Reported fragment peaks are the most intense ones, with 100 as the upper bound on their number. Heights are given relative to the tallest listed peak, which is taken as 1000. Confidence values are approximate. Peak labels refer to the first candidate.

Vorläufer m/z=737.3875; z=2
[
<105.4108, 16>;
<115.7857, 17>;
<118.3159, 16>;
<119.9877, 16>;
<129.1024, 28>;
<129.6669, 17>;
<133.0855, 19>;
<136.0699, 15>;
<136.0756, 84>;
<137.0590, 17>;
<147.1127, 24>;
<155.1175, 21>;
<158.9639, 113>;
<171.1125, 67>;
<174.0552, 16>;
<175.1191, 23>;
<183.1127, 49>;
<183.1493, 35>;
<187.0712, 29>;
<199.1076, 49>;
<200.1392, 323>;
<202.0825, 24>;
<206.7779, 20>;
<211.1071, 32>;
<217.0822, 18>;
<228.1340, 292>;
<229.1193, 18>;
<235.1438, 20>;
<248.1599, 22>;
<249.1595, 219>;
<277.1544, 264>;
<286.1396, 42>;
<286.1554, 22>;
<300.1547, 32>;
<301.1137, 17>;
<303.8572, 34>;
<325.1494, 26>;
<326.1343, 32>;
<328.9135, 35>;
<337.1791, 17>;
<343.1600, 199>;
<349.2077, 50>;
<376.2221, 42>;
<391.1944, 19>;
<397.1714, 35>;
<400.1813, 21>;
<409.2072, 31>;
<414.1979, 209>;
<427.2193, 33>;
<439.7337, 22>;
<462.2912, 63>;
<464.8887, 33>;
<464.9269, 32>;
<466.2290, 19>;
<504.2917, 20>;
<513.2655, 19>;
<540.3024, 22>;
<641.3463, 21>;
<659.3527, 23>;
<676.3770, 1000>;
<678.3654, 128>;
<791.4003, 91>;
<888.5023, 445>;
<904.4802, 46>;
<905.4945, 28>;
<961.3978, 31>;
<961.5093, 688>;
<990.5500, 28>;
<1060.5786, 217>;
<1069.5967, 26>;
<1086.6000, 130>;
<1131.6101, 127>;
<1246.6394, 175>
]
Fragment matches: int(AV) at 171.1125 | y1 at 175.1191 | int(DA) at 187.0712 | a2 at 200.1392 | b2-NH3 at 211.1071 | b2 at 228.1340 | int(LD) at 229.1193 | int(DAV) at 286.1396 | int(LDA) at 300.1547 | b3-H2O at 325.1494 | b3-NH3 at 326.1343 | b3 at 343.1600 | b4-NH3 at 397.1714 | b4 at 414.1979 | b5 at 513.2655 | y6-NH3 at 659.3527 | y6 at 676.3770 | y7 at 791.4003 | y8 at 904.4802 | y9 at 961.5093 | y10 at 1060.5786 | y11 at 1131.6101 | y12 at 1246.6394
Peptide: NLDAVGLDPSFLGR
Chance of being right: 99%
Competing matches: none
PTMs: none; Explained intensity: 60%; Protein: Putative FeS assembly ATPase SufC (sufC, A0A060HL39); Protein positions: 134-147; Stretches of unproven order: N1-L2, P9-G13

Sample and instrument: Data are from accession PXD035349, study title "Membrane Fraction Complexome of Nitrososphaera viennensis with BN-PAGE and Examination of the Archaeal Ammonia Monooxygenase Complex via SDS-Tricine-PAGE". The sample was sourced from Nitrososphaera viennensis EN76. The digesting enzyme was trypsin. Which instrument? Q Exactive HF. Charge deconvolution was applied to those fragments whose charge was readable.